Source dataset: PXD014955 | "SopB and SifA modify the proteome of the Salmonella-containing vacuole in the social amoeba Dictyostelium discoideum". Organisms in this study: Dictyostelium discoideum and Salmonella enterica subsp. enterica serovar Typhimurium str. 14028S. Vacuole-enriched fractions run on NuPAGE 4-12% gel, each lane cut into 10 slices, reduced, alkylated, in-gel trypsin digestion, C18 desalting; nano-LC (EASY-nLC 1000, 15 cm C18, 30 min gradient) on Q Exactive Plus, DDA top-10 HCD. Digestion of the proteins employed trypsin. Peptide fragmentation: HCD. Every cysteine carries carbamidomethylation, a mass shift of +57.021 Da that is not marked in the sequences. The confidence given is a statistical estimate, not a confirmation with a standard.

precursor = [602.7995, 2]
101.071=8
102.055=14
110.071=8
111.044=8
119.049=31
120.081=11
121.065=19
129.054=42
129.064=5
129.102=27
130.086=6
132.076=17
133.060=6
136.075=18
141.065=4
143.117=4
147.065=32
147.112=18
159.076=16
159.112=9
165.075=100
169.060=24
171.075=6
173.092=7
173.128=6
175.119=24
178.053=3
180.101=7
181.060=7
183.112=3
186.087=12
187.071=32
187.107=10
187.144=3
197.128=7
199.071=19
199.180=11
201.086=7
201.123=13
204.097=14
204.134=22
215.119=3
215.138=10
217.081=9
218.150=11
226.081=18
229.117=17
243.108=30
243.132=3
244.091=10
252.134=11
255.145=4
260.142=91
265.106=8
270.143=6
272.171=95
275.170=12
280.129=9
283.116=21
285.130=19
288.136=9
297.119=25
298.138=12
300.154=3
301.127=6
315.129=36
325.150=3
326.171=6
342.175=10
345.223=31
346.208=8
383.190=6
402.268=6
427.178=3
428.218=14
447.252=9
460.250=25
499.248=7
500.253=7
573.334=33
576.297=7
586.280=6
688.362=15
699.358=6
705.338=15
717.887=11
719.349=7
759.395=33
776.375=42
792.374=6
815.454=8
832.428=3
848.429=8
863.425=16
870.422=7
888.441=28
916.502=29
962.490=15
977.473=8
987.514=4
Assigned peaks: 175.119 = y1, 272.171 = y2, 792.374 = y6, 863.425 = y7, 962.490 = y8, 243.108 = b2, 342.175 = b3, 255.145 = y2-17, 226.081 = b2-17, 325.150 = b3-17, 101.071 = immonium Q, 102.055 = immonium E, 136.075 = immonium Y
Call: NQVAELYDPR
Posterior probability: 0.98
Chemical formula: C52H81N15O18
Intensity explained: 17%
Backbone bonds with an ion: 5 of 9
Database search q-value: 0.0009
Observed mass: 1203.584 Da